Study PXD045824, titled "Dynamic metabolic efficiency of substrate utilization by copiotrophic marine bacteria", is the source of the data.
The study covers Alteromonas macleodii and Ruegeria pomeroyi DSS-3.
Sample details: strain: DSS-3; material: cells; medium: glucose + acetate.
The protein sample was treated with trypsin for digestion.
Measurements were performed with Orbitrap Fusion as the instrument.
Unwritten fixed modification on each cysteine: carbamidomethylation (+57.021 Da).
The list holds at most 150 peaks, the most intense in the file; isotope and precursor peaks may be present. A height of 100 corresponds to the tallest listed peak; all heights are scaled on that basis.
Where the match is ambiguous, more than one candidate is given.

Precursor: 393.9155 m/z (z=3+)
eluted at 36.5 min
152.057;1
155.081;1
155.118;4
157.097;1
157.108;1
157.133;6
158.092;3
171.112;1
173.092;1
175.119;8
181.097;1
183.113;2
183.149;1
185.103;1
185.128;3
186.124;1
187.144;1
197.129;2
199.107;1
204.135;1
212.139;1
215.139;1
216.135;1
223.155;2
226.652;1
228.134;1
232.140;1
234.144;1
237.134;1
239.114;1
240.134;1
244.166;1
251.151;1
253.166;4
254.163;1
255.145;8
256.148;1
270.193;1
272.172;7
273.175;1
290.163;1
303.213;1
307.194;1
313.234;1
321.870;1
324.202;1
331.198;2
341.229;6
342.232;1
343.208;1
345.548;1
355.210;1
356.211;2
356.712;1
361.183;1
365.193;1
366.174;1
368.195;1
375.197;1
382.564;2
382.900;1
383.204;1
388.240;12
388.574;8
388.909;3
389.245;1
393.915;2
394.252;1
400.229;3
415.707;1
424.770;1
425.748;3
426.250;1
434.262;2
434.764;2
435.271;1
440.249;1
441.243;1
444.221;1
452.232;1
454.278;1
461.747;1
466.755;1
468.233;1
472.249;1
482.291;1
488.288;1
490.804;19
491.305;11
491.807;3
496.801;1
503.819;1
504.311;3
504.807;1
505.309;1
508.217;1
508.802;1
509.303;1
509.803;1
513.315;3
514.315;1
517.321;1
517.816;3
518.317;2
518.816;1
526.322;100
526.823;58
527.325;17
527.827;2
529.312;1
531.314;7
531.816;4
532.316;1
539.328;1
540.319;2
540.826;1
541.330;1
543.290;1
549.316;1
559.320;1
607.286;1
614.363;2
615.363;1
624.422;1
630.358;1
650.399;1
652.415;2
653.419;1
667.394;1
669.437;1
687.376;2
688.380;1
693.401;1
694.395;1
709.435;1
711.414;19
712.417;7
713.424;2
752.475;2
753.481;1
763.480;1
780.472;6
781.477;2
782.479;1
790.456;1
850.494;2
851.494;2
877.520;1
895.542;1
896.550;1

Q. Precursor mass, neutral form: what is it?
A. 1178.725 Da [(m/z − 1.00728) × 3].

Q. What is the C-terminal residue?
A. Arginine [R].

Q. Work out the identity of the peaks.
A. 175.119 (y1 +R); 272.172 (y2 +P); 400.229 (y3 +Q); 513.315 (y4 +L); 614.363 (y5 +T); 711.414 (y6 +P); 356.211 (y6^2); 434.262 (y7^2 +R); 490.804 (y8^2 +I); 526.322 (y9^2 +A); 157.108 (y1-18); 158.092 (y1-17); 254.163 (y2-18); 255.145 (y2-17); 383.204 (y3-17); 693.401 (y6-18); 694.395 (y6-17); 850.494 (y7-17); 425.748 (y7-17^2); 482.291 (y8-17^2); 517.321 (y9-18^2); 183.113 (b2-17); 226.652 (b4-17^2); 650.399 (b6-17); 763.480 (b7-17); 388.240 (precursor-17^3); 393.915 (precursor^3); 157.133 (int AI-28); 171.112 (int PT-28); 181.097 (int PT-18); 185.128 (int AI); 187.144 (int TL-28); 197.129 (int TL-18); 199.107 (int PT); 215.139 (int TL); 270.193 (int IR); 341.229 (int AIR); 355.210 (int RPT); 440.249 (int PTLQ); 256.148 (y2-17 iso1); 273.175 (y2 iso1); 342.232 (int AIR iso1); 356.712 (y6^2 iso1); 388.574 (precursor-17^3 iso1); 388.909 (precursor-17^3 iso2); 389.245 (precursor-17^3 iso3); 394.252 (precursor^3 iso1); 426.250 (y7-17^2 iso1); 434.764 (y7^2 iso1); 491.305 (y8^2 iso1); 491.807 (y8^2 iso2); 514.315 (y4 iso1); 526.823 (y9^2 iso1); 527.325 (y9^2 iso2); 527.827 (y9^2 iso3); 615.363 (y5 iso1); 712.417 (y6 iso1); 713.424 (y6 iso2); 851.494 (y7-17 iso1)

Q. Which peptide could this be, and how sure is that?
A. KAIRPTLQPR
Probability: 99%

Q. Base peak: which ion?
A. m/z 526.322 is due to y9^2, that is, the last 9 residues (AIRPTLQPR), charge 2+.

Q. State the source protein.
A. tRNA (guanine-N(1)-)-methyltransferase (trmD, A0A850LD91, Ruegeria pomeroyi), residues 12 to 21.

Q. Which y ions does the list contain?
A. y1, y2, y3, y4, y5, y6, y7, y8 and y9.

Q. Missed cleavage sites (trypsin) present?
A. Missed after K1; count 1.